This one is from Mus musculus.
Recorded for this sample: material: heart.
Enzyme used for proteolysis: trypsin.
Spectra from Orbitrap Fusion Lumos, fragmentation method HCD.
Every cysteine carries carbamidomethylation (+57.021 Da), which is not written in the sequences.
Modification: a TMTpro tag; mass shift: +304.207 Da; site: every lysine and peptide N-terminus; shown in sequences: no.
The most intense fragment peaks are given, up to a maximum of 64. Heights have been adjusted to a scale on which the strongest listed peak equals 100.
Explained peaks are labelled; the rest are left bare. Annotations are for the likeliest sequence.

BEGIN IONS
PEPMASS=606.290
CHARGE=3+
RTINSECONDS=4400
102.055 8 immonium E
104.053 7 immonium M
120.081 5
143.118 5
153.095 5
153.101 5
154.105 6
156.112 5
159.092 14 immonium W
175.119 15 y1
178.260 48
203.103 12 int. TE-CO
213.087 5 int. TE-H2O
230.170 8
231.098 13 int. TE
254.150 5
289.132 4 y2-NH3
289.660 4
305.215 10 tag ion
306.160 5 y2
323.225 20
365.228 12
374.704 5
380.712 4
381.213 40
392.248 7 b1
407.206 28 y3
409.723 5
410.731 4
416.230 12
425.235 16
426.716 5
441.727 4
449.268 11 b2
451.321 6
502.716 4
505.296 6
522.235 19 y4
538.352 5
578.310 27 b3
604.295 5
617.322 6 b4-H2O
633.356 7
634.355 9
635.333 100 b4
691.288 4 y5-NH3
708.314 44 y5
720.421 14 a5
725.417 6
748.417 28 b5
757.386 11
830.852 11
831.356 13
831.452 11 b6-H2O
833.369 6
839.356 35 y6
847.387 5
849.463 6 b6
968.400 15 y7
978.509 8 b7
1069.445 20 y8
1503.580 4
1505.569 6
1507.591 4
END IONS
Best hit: SGEGITEMWDTMR 0.99
Mods: only the fixed ones | Molecular formula: C70[13C]7H122N18[15N]2O26S2 | Matched intensity: 59% | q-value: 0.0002 | Protein match: Methylmalonic aciduria type A homolog, mitochondrial (Mmaa, Q8C7H1) | Organism: Mus musculus | Order not fixed by the main ion series: none